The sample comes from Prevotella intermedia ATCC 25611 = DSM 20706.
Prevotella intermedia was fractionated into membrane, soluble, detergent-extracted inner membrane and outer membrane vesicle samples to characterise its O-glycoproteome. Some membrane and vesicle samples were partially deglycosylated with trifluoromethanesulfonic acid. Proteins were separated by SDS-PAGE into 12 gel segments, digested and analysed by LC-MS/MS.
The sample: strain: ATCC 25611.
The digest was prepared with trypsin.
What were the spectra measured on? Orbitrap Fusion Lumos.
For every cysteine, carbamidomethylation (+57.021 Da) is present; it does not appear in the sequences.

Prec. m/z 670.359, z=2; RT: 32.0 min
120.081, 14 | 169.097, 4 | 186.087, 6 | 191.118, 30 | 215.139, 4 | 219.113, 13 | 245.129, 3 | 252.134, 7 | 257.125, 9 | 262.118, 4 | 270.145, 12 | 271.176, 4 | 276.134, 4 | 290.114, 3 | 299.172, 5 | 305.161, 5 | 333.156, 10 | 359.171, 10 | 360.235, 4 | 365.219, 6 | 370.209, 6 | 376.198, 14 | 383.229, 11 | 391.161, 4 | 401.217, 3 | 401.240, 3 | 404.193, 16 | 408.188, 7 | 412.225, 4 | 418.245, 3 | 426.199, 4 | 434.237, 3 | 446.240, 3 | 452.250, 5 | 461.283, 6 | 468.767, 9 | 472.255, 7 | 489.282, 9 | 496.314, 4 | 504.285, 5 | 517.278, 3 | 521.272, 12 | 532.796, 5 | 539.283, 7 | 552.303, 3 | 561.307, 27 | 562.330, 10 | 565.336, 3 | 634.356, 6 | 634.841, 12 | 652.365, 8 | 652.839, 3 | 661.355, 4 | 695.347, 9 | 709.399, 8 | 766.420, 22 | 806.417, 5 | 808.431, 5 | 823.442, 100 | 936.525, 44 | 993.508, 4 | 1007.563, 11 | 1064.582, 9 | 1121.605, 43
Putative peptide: AFGGALGGFTTGRK (high)
Backbone bonds with an ion: 11 of 13; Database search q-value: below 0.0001; Protein: 2-amino-3-ketobutyrate coenzyme A ligase (kbl, A0A2G9II59); Residues: 242-255; Organism: Prevotella intermedia; Precursor neutral mass: 1338.703 Da
Assignments: {"immonium F": 120.081, "internal-GGA": 186.087, "a2": 191.118, "b2": 219.113, "internal-FGG": 262.118, "b3": 276.134, "internal-GGAL": 299.172, "a4": 305.161, "b4": 333.156, "y3": 360.235, "a5": 376.198, "b5": 404.193, "y8²⁺": 412.225, "y4": 461.283, "y9²⁺": 468.767, "a6": 489.282, "y10²⁺": 504.285, "b6": 517.278, "y11²⁺": 532.796, "y12-H2O²⁺": 552.303, "y12²⁺": 561.307, "y5": 562.330, "y13²⁺": 634.841, "prec-H2O²⁺": 661.355, "y6": 709.399, "y7": 766.420, "y8-NH3": 806.417, "y8": 823.442, "y9": 936.525, "y10": 1007.563, "y11": 1064.582, "y12": 1121.605}